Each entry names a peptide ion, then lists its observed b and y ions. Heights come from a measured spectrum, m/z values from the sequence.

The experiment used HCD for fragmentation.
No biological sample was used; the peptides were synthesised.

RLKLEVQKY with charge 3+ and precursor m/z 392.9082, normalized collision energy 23
182.081 100 y1
199.647 2 b3 2+
256.189 33 b4 2+
269.155 5 y4 2+
270.192 14 b2
310.176 24 y2
320.711 27 b5 2+
333.676 1 y5 2+
370.245 20 b6 2+
390.219 12 y6 2+
398.287 43 b3
434.274 20 b7 2+
438.235 14 y3
454.266 1 y7 2+
498.322 90 b8 2+
510.808 1 y8 2+
511.371 8 b4
537.303 25 y4
640.414 8 b5
666.346 15 y5
739.482 7 b6
779.430 2 y6
867.541 18 b7
907.525 1 y7

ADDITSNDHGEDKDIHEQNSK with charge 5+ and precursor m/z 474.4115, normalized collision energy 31
147.113 16 y1
187.071 28 b2
234.145 6 y2
302.098 20 b3
348.188 5 y3
371.678 24 y6 2+
405.198 3 y10 3+
415.182 2 b4
428.220 39 y7 2+
448.213 2 y11 3+
467.220 2 y12 3+
476.246 7 y4
485.733 6 y8 2+
512.906 13 y13 3+
549.781 13 y9 2+
551.248 6 y14 3+
589.263 20 y15 3+
605.289 19 y5
607.294 7 y10 2+
618.273 62 y16 3+
631.601 3 b17 3+
651.956 100 y17 3+
689.651 8 y18 3+
700.326 14 y12 2+
742.348 12 y6
768.856 12 y13 2+
826.369 4 y14 2+
855.432 4 y7
883.390 5 y15 2+
926.906 3 y16 2+
970.459 3 y8
977.430 2 y17 2+

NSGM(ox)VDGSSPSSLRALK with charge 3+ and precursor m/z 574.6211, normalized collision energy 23
147.113 2 y1
202.082 30 b2
259.104 6 b3
331.234 1 y3
406.139 12 b4
436.272 9 y8 2+
479.788 5 y9 2+
505.208 5 b5
523.304 3 y10 2+
551.814 25 y11 2+
609.328 68 y12 2+
620.234 2 b6
658.862 64 y13 2+
687.451 1 y6
732.380 22 y14 2+
760.891 100 y15 2+
774.483 1 y7
788.375 1 b16 2+
804.406 16 y16 2+
851.320 1 b9
871.536 5 y8
958.568 1 y9
1102.621 1 y11

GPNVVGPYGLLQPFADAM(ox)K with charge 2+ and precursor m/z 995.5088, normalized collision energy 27
147.113 3 y1
155.081 3 b2
269.124 24 b3
294.148 7 y2
365.185 12 y3
368.193 72 b4
467.261 67 b5
480.212 14 y4
524.283 32 b6
551.249 10 y5
621.336 2 b7
685.345 1 y12 2+
698.318 3 y6
733.871 8 y13 2+
762.382 17 y14 2+
784.399 9 b8
795.371 90 y7
811.916 12 y15 2+
841.420 5 b9
861.450 4 y16 2+
918.472 1 y17 2+
923.429 17 y8
954.504 11 b10
966.998 1 y18 2+
1036.513 21 y9
1067.588 11 b11
1149.597 6 y10
1195.647 25 b12
1206.619 17 y11
1369.682 3 y12
1439.768 2 b14
1466.735 47 y13
1510.805 3 b15
1523.756 100 y14
1622.825 33 y15
1625.832 3 b16
1696.869 1 b17
1721.893 2 y16
1835.936 1 y17
1843.905 1 b18

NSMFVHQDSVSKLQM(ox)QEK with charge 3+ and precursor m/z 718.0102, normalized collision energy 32
147.113 16 y1
202.082 51 b2
276.155 4 y2
333.123 46 b3
404.214 4 y3
460.747 3 y7 2+
480.191 16 b4
504.263 19 y8 2+
523.722 3 b9 2+
551.249 17 y4
553.797 3 y9 2+
597.313 11 y10 2+
679.308 21 y5
716.318 7 b6
718.856 100 y12 2+
787.386 75 y13 2+
792.392 32 y6
836.920 32 y14 2+
844.377 3 b7
910.454 53 y15 2+
920.487 10 y7
959.404 12 b8
975.974 21 y16 2+
1007.519 20 y8
1019.490 4 y17 2+
1046.436 8 b9
1145.504 3 b10
1193.620 8 y10
1308.646 6 y11

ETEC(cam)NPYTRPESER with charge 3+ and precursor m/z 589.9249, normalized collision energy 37
175.119 15 y1
231.098 4 b2
304.162 1 y2
309.148 1 y5 2+
360.140 1 b3
387.199 4 y6 2+
391.194 7 y3
437.723 7 y7 2+
519.254 9 y8 2+
567.781 100 y9 2+
617.289 17 y5
624.802 32 y10 2+
704.817 34 y11 2+
769.339 20 y12 2+
819.862 4 y13 2+
874.438 2 y7
1037.501 1 y8
1134.554 1 y9

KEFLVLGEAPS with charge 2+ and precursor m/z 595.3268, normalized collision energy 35
106.050 1 y1
203.103 100 y2
258.145 3 b2
274.140 8 y3
365.729 1 b6 2+
394.239 1 b7 2+
405.213 2 b3
460.204 1 y5
518.297 4 b4
573.288 1 y6
617.366 8 b5
730.450 6 b6
787.471 3 b7
916.514 9 b8
987.551 12 b9